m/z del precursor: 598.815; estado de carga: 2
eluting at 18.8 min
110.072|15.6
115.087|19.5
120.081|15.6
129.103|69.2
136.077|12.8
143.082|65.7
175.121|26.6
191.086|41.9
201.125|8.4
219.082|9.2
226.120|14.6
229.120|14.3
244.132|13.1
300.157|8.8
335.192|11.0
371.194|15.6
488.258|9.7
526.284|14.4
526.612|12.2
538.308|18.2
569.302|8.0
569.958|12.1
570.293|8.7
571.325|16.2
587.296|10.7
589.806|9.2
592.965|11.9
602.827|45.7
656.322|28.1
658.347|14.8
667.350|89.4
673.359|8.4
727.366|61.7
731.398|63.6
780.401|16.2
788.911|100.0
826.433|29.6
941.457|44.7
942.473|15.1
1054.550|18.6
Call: AALDVASAYSTK
Est. probability: 99%
Other possibilities: none
Mods: none; Matched intensity: 39%; Cleavages seen: 7 of 11; Protein: Acyl-CoA dehydrogenase (DEACI_0560, A0A8S0W842); Species: Acididesulfobacillus acetoxydans; Order taken from the database: A8-Y9, S10-K12
Peak assignments:
129.103 → y1-18
143.082 → b2
727.366 → y7
941.457 → y9
826.433 → y8
656.322 → y6
115.087 → a2
1054.550 → y10
371.194 → b4
136.077 → imm. Y
335.192 → y3
589.806 → precursor-18^2+
300.157 → internal-ALD
569.302 → y5

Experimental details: Organism of origin: Acididesulfobacillus acetoxydans. Conditions of this sample: strain: DSM 29876; material: cells; medium: anoxic basal medium with glycerol and yeast extract; time: mid-exponential phase; treatment: sulfate as electron acceptor (20 mM sulfate). Cleavage enzyme: trypsin. Spectra were acquired by HCD fragmentation; the instrument was Orbitrap Exploris 480.